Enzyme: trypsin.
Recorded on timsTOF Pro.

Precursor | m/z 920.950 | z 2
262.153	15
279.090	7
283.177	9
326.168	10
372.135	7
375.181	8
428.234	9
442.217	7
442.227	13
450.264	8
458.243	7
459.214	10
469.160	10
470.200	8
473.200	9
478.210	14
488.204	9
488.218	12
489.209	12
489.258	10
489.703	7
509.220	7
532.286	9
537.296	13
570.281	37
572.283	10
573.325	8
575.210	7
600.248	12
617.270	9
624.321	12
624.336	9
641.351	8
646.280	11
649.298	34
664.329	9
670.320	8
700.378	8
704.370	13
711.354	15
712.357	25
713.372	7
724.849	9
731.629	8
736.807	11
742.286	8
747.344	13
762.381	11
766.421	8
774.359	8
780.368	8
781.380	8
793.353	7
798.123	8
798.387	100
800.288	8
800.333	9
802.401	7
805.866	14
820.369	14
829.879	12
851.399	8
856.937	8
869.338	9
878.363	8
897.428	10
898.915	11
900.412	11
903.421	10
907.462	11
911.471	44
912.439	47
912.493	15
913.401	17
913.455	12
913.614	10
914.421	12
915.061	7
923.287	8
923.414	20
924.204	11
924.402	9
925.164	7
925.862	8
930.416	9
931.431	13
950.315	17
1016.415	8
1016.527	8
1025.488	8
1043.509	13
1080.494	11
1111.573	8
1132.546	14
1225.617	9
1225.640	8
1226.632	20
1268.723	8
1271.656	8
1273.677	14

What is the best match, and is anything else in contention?
MLENQNSLLSSSSGVFK
ID confidence: 99%
Other possibilities: nothing close

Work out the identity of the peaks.
450.264,y4
537.296,y5
624.336,y6
711.354,y7
798.387,y8
911.471,y9
1111.573,y11
1225.640,y12
488.218,b4
930.416,b8
1043.509,b9
780.368,y8-H2O
781.380,y8-NH3
470.200,b4-H2O
800.333,b7-NH3
913.401,b8-NH3
1025.488,b9-H2O
912.439,precursor-NH3++
375.181,LSSS internal

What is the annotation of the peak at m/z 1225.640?
The ion observed at m/z 1225.640 is y12. It represents the last 12 residues (NSLLSSSSGVFK), charge 1+.

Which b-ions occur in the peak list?
b4, b8 and b9.

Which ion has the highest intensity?
Ion y8 is the peak at m/z 798.387: the last 8 residues (SSSSGVFK), charge 1+.

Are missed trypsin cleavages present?
None.